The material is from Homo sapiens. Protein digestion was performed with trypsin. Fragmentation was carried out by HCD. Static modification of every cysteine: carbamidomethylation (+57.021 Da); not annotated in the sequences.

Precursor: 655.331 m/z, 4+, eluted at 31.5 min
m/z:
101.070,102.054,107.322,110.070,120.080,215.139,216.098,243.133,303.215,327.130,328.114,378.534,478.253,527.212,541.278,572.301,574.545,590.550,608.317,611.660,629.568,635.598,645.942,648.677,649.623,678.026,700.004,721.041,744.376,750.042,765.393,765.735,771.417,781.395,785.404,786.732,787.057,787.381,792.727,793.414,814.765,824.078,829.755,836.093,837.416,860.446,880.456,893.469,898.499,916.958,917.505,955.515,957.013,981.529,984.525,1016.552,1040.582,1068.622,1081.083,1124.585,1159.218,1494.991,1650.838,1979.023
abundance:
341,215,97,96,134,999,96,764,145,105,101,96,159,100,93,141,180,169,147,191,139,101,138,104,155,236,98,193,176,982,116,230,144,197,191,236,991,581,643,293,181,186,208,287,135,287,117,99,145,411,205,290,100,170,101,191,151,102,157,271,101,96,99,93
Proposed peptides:
- LEQSEAQLGRGSFM(+15.99)LGLETHDRK (confidence 0.90)
Elemental formula: C110H180N34O38S; Intensity explained: 47%; Source protein: COP9 signalosome complex subunit 5 (COPS5, Q92905); Residues: 273-295; Taxon: Homo sapiens; Order taken from the database: L1-E2, A6-Q7, G9-F13, M14-L15, G16-L17, E18-D21, R22-K23
Assignments: Imm-Q 101.070; Imm-E 102.054; Imm-H 110.070; Imm-F 120.080; a(2) 215.139; b(2) 243.133; y(2) 303.215; y(8)²⁺ 478.253; y(10)²⁺ 608.317; y(16)³⁺ 611.660; y(18)³⁺ 678.026; y(19)³⁺ 721.041; y(20)³⁺ 750.042; y(6) 785.404; y(21)³⁺ 792.727; y(15)²⁺ 860.446; y(7)-H2O 880.456; y(16)²⁺ 916.958; y(8) 955.515; y(20)²⁺ 1124.585